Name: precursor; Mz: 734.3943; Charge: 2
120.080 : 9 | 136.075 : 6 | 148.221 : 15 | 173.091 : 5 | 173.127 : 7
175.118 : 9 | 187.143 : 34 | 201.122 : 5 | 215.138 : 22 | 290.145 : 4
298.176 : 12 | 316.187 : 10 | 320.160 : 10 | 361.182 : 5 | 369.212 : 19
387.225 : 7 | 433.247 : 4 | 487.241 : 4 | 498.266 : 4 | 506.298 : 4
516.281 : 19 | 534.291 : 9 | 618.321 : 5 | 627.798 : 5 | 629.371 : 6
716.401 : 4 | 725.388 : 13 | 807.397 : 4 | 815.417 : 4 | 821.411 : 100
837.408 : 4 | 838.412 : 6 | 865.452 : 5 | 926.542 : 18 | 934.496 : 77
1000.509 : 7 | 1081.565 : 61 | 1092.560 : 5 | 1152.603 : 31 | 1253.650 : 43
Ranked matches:
- TLTAFISPYLADR 0.99
Modified residues: none; Mass error: -2.0 ppm; Bond coverage: 8 of 12; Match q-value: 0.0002; Order taken from the database: T1-L2, S7-L10
Peak labels:
y1 +R 175.118
y2 +D 290.145
y3 +A 361.182
y7 821.411
y8 +I 934.496
y9 +F 1081.565
y10 +A 1152.603
y11 +T 1253.650
b2 +TL 215.138
b3 +T 316.187
b4 +A 387.225
b5 +F 534.291
y11-H2O^2+ 618.321
b3-H2O 298.176
b4-H2O 369.212
b5-H2O 516.281
b7-H2O 716.401
a2 187.143
a5 506.298
parent-H2O^2+ 725.388
internal TA 173.091
internal IS-CO 173.127
internal IS 201.122
internal TAF 320.160
internal LTAF 433.247
immonium F 120.080
immonium Y 136.075

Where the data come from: Species in the dataset: Yarrowia lipolytica and Rhodotorula toruloides. Cryomilled cells lysed in SDS, reduced, NEM-alkylated, methanol-chloroform precipitated, UPS2 spiked, LysC/trypsin digested, medium-pH reverse-phase fractionated into 24 fractions; label-free DDA on nLC-1200 with Orbitrap Fusion Lumos, 90-min gradient. The sample: strain: IFO0880; material: cells; method: label-free data-dependent acquisition, Orbitrap Fusion Lumos. The protease used was trypsin. Precursors were fragmented using HCD.